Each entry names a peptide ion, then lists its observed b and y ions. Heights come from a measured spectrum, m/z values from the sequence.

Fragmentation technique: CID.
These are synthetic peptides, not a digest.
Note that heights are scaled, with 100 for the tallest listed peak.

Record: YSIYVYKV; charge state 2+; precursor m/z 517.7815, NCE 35
246.18|8 = y(2), 251.10|30 = b(2), 336.19|1 = y(5)(2+), 364.19|15 = b(3),
392.73|5 = y(6)(2+), 409.24|17 = y(3), 436.25|5 = y(7)(2+), 459.24|100 = b(7)(2+),
508.31|78 = y(4), 527.25|5 = b(4), 626.32|14 = b(5), 671.38|52 = y(5),
784.46|47 = y(6), 789.38|25 = b(6), 871.49|5 = y(7), 917.48|28 = b(7)

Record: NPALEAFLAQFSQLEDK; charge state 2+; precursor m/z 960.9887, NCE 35
283.14|2 = b(3), 391.18|20 = y(3), 396.22|6 = b(4), 504.27|44 = y(4),
525.27|10 = b(5), 533.26|1 = y(9)(2+), 596.30|18 = b(6), 632.33|21 = y(5),
698.86|5 = y(12)(2+), 719.36|62 = y(6), 743.37|26 = b(7), 763.38|2 = y(13)(2+),
819.92|4 = y(14)(2+), 855.44|4 = y(15)(2+), 856.46|61 = b(8), 866.43|58 = y(7),
903.97|5 = y(16)(2+), 927.49|62 = b(9), 994.48|52 = y(8), 1055.55|32 = b(10),
1065.52|100 = y(9), 1178.61|35 = y(10), 1202.62|48 = b(11), 1289.65|26 = b(12),
1325.67|31 = y(11), 1396.71|15 = y(12), 1417.71|27 = b(13), 1525.75|15 = y(13),
1530.80|31 = b(14), 1638.84|5 = y(14), 1659.84|41 = b(15), 1774.86|8 = b(16)

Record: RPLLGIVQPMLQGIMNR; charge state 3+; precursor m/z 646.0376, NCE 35
289.16|5 = y(2), 325.72|3 = b(6)(2+), 359.69|2 = y(6)(2+), 367.25|2 = b(3),
375.26|21 = b(7)(2+), 416.23|8 = y(7)(2+), 420.20|28 = y(3), 439.28|45 = b(8)(2+),
480.33|4 = b(4), 481.75|2 = y(8)(2+), 487.81|11 = b(9)(2+), 530.28|100 = y(9)(2+),
533.29|8 = y(4), 537.35|10 = b(5), 553.33|27 = b(10)(2+), 590.31|45 = y(5),
594.30|16 = y(10)(2+), 609.87|61 = b(11)(2+), 650.43|15 = b(6), 673.90|57 = b(12)(2+),
700.38|1 = y(12)(2+), 702.41|14 = b(13)(2+), 718.37|33 = y(6), 728.89|2 = y(13)(2+),
749.50|18 = b(7), 758.96|50 = b(14)(2+), 824.48|21 = b(15)(2+), 831.45|16 = y(7),
841.98|1 = y(15)(2+), 877.56|44 = b(8), 881.50|10 = b(16)(2+), 890.50|1 = y(16)(2+),
962.49|4 = y(8), 1059.54|63 = y(9), 1105.66|4 = b(10), 1187.60|2 = y(10)

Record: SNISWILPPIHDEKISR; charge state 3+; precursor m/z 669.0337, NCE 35
202.08|5 = b(2), 315.17|5 = b(3), 402.20|4 = b(4), 442.73|2 = y(7)(2+),
503.33|2 = y(4), 547.80|3 = y(9)(2+), 588.28|11 = b(5), 596.33|100 = y(10)(2+),
629.85|2 = b(11)(2+), 632.37|3 = y(5), 652.87|73 = y(11)(2+), 687.36|1 = b(12)(2+),
701.36|11 = b(6), 709.41|79 = y(12)(2+), 747.40|1 = y(6), 751.89|3 = b(13)(2+),
802.45|55 = y(13)(2+), 814.45|15 = b(7), 815.93|11 = b(14)(2+), 845.97|95 = y(14)(2+),
872.48|4 = b(15)(2+), 884.46|2 = y(7), 902.51|17 = y(15)(2+), 911.50|1 = b(8),
915.99|1 = b(16)(2+), 959.53|29 = y(16)(2+), 1191.65|2 = y(10)

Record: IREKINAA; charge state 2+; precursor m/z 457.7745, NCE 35
161.09|13 = y(2), 258.66|4 = y(5)(2+), 270.19|25 = b(2), 275.14|13 = y(3),
320.71|10 = b(5)(2+), 377.73|33 = b(6)(2+), 388.22|6 = y(4), 399.24|100 = b(3),
401.23|8 = y(7)(2+), 413.25|83 = b(7)(2+), 516.31|2 = y(5), 527.33|37 = b(4),
640.41|63 = b(5), 645.36|19 = y(6), 754.46|17 = b(6)

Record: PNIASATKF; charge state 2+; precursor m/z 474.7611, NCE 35
166.09|14 = y(1), 212.10|33 = b(2), 277.15|12 = y(5)(2+), 294.18|13 = y(2),
312.67|2 = y(6)(2+), 325.19|20 = b(3), 369.21|2 = y(7)(2+), 392.22|14 = b(8)(2+),
395.23|5 = y(3), 396.22|11 = b(4), 426.23|3 = y(8)(2+), 466.27|100 = y(4),
483.26|3 = b(5), 553.30|23 = y(5), 554.29|9 = b(6), 624.34|38 = y(6),
655.34|40 = b(7), 737.42|22 = y(7), 783.44|15 = b(8), 851.46|9 = y(8)

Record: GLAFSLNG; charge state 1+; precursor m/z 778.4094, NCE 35
242.15|2 = b(3), 303.17|3 = y(3), 389.22|8 = b(4), 390.20|14 = y(4),
476.25|23 = b(5), 537.27|31 = y(5), 589.33|100 = b(6), 608.30|22 = y(6),
703.38|48 = b(7)

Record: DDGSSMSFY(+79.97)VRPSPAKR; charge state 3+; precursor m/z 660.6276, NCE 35
231.06|6 = b(2), 288.08|4 = b(3), 328.20|1 = y(6)(2+), 374.25|1 = y(3),
375.11|8 = b(4), 406.25|3 = y(7)(2+), 455.78|7 = y(8)(2+), 462.15|2 = b(5),
558.34|3 = y(5), 577.30|18 = y(9)(2+), 593.19|6 = b(6), 650.83|31 = y(10)(2+),
655.39|4 = y(6), 680.22|2 = b(7), 694.35|46 = y(11)(2+), 759.87|59 = y(12)(2+),
803.38|100 = y(13)(2+), 811.49|1 = y(7), 827.29|2 = b(8), 846.90|23 = y(14)(2+),
875.41|56 = y(15)(2+)

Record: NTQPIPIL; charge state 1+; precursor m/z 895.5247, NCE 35
342.24|37 = y(3), 344.16|15 = b(3), 441.21|6 = b(4), 552.38|94 = y(5),
554.29|100 = b(5), 651.35|2 = b(6), 680.43|9 = y(6), 764.43|63 = b(7),
781.48|3 = y(7)

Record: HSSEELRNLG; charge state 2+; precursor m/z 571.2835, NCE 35
189.12|1 = y(2), 225.10|44 = b(2), 303.17|2 = y(3), 312.13|2 = b(3),
420.20|5 = b(7)(2+), 441.17|7 = b(4), 459.27|15 = y(4), 477.23|19 = b(8)(2+),
502.75|4 = y(9)(2+), 533.77|78 = b(9)(2+), 683.30|6 = b(6), 701.39|16 = y(6),
830.44|20 = y(7), 839.40|4 = b(7), 917.47|100 = y(8), 1004.50|62 = y(9)